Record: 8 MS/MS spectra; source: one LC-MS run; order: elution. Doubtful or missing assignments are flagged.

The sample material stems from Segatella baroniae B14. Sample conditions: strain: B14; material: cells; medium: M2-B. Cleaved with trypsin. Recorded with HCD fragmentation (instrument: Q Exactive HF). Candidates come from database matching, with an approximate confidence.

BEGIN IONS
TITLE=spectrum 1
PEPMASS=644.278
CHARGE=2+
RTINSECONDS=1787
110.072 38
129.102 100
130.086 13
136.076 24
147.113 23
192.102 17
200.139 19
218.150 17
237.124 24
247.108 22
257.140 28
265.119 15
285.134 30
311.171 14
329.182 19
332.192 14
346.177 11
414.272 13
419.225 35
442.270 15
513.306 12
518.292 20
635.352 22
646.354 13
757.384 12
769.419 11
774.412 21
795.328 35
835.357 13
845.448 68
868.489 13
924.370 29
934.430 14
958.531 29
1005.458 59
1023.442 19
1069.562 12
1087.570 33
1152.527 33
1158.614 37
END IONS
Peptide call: YTVEGSDNC[Propionamide]TK
ID confidence: very low
Other contenders: -
Identified fragments:
y1-18: 129.102
y1-17: 130.086
immonium Y: 136.076
y1: 147.113
a2: 237.124
b2-18: 247.108
b2: 265.119
b3-18: 346.177
y7: 795.328
y8: 924.370
y9: 1023.442

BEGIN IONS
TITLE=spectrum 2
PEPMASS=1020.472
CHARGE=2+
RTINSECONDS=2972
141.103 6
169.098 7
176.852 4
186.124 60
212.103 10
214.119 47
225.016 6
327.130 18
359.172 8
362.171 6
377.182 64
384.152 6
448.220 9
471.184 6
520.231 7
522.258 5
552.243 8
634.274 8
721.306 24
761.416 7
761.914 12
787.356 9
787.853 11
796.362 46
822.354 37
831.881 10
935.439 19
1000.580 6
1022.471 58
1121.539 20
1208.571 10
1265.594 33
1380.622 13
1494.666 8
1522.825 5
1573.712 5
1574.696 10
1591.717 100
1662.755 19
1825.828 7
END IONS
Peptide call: NVYAPNDGSVSLTSNC[Carbamidomethyl]ANR picked at isotope +1
ID confidence: very high
Other contenders: -
Calculated monoisotopic mass: 2037.9174 Da; Explained intensity: 92%; Protein: Putative lipoprotein (PBR_1848, D8DUU5)
Identified fragments:
int. AP-28: 141.103
int. AP: 169.098
a2: 186.124
int. PN: 212.103
b2: 214.119
int. PND: 327.130
b3-18: 359.172
b3: 377.182
int. PNDG: 384.152
b4: 448.220
int. PNDGS: 471.184
y4: 520.231
y5: 634.274
y6: 721.306
y15-18^2: 787.356
y15-17^2: 787.853
y15^2: 796.362
y7: 822.354
y16^2: 831.881
y8: 935.439
y9: 1022.471
y10: 1121.539
y11: 1208.571
y12: 1265.594
y13: 1380.622
y14: 1494.666
y15-18: 1573.712
y15-17: 1574.696
y15: 1591.717
y16: 1662.755
y17: 1825.828

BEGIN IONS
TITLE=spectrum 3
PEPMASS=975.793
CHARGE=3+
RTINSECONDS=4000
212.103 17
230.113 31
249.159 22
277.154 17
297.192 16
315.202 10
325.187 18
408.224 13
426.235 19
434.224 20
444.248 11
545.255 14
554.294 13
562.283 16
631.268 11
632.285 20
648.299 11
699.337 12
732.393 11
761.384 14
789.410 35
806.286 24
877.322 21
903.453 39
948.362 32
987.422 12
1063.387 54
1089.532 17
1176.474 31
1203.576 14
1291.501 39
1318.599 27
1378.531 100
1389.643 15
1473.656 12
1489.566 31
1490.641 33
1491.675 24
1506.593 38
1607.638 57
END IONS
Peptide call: IYAEGNIMEGNAAVTADNWNGGIQTADK picked at isotope +2
ID confidence: high
Other contenders: -
Calculated monoisotopic mass: 2922.3454 Da; Explained intensity: 30%; Protein: Uncharacterized protein (PBR_1730, D8DW09)
Identified fragments:
a2: 249.159
b2: 277.154
y4: 434.224
y5-17: 545.255
y5: 562.283
b6-17: 631.268
b6: 648.299
y7: 732.393
b7: 761.384
y8: 789.410
y9: 903.453
y10: 1089.532
y11: 1203.576
y12: 1318.599
y13: 1389.643
y14-17: 1473.656

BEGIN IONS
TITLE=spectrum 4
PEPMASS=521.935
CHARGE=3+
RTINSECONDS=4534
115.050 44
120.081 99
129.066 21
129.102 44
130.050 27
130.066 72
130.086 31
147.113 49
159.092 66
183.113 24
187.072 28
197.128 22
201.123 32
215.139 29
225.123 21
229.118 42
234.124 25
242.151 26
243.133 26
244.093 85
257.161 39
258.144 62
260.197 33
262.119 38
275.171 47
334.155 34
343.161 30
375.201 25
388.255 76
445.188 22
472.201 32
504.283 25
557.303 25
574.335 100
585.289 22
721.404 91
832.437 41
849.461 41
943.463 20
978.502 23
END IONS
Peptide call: GGEVELEQFWLQK picked at isotope +1
ID confidence: very high
Other contenders: -
Calculated monoisotopic mass: 1561.7777 Da; Explained intensity: 78%; Protein: Uncharacterized protein (PBR_0667, D8DZR0)
Identified fragments:
b2: 115.050
immonium F: 120.081
y1-18: 129.102
y1-17: 130.086
y1: 147.113
immonium W: 159.092
int. GE: 187.072
int. EV-28: 201.123
int. EL-28: 215.139
int. EL-18: 225.123
int. EV: 229.118
int. LQ: 242.151
int. EL: 243.133
b3: 244.093
y2-18: 257.161
y2-17: 258.144
y2: 275.171
int. FW: 334.155
b4: 343.161
y3: 388.255
b5: 472.201
y4-17: 557.303
y4: 574.335
b6: 585.289
y5: 721.404
y6-17: 832.437
y6: 849.461
y7: 978.502

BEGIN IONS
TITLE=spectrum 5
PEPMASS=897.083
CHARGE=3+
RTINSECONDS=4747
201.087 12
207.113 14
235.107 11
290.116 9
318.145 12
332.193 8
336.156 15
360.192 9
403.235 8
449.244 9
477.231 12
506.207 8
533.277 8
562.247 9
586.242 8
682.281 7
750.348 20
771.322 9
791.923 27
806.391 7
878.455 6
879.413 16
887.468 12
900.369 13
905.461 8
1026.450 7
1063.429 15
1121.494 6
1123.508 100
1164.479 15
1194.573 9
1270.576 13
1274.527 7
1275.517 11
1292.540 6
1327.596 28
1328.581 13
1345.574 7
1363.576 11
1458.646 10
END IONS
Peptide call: LTYALDEVGYSIAQTYEANHTEEA picked at isotope +1
ID confidence: high
Other contenders: -
Calculated monoisotopic mass: 2687.2239 Da; Explained intensity: 36%; Protein: MotA/TolQ/ExbB proton channel family protein (PBR_1102, D8E012)
Identified fragments:
y2-18: 201.087
int. TYA-18: 318.145
int. TYA: 336.156
b3-18: 360.192
b4: 449.244
y5: 586.242
y7: 771.322
b7: 806.391
y8: 900.369
b8: 905.461
y9: 1063.429
y10: 1164.479
b11-18: 1194.573
y11-18: 1274.527
y11-17: 1275.517
y11: 1292.540
y12-18: 1345.574
y12: 1363.576
y13-18: 1458.646

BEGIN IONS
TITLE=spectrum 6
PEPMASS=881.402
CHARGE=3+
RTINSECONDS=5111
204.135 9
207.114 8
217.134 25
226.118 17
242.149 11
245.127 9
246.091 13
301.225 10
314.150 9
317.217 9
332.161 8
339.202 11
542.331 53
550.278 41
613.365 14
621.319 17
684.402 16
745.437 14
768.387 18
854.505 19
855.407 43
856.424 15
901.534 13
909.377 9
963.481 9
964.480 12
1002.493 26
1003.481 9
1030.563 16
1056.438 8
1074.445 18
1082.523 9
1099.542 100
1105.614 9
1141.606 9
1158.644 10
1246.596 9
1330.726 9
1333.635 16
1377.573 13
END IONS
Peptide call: VGNDYYQSFYASFPFSFASTNTK picked at isotope +1
ID confidence: high
Other contenders: -
Calculated monoisotopic mass: 2640.1809 Da; Explained intensity: 55%; Protein: Uncharacterized protein (PBR_1962, D8DWD2)
Identified fragments:
int. FP-28: 217.134
int. FP: 245.127
int. SFP-18: 314.150
int. SFP: 332.161
y5: 550.278
y6: 621.319
y7: 768.387
y8: 855.407
b8-18: 909.377
y9: 1002.493
b9-18: 1056.438
b9: 1074.445
y10-17: 1082.523
y10: 1099.542
y11: 1246.596
y12: 1333.635
b12-18: 1377.573

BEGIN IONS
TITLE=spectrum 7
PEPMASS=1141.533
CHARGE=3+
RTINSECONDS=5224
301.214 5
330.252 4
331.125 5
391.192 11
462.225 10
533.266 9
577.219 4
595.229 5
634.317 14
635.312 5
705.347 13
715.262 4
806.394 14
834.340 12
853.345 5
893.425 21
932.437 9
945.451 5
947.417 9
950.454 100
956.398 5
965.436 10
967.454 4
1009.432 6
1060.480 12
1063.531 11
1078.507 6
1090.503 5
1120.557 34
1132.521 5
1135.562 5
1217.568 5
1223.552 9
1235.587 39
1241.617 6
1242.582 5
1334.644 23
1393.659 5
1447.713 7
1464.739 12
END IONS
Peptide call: TYSQDWAILYGLGTDC[Carbamidomethyl]ELVDGIGSTATAASER picked at isotope +2
ID confidence: very high
Other contenders: -
Calculated monoisotopic mass: 3419.5827 Da; Explained intensity: 81%; Protein: Putative RagB/SusD domain protein (PBR_0605, D8DZJ9)
Identified fragments:
int. SQD: 331.125
y3: 391.192
y4: 462.225
y5: 533.266
b5-18: 577.219
b5: 595.229
y6: 634.317
y7: 705.347
y8: 806.394
b7-18: 834.340
y9: 893.425
y10-18: 932.437
b8-18: 947.417
y10: 950.454
b8: 965.436
y11: 1063.531
b9: 1078.507
y22^2: 1090.503
y12: 1120.557
y13-18: 1217.568
b10-18: 1223.552
y13: 1235.587
y14: 1334.644
b12-18: 1393.659
y15: 1447.713

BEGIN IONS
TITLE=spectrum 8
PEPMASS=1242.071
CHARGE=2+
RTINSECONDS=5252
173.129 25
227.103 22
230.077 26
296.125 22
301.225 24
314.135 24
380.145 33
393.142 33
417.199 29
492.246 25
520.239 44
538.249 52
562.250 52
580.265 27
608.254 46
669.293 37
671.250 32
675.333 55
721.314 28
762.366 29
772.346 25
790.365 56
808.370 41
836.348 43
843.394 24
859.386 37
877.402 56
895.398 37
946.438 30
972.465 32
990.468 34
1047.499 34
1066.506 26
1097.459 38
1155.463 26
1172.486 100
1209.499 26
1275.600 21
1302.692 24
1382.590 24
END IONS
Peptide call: TVTDYLDSIGVEPESIM[Oxidation]YDNFG picked at isotope +2
ID confidence: low
Other contenders: -
Identified fragments:
a2: 173.129
int. PES-18: 296.125
int. PES: 314.135
int. TDY: 380.145
int. YDN: 393.142
b4: 417.199
b5-18: 562.250
b5: 580.265
b6-18: 675.333
b7-18: 790.365
b7: 808.370
b8-18: 877.402
b8: 895.398
b9-18: 990.468
b10-18: 1047.499
b12-18: 1275.600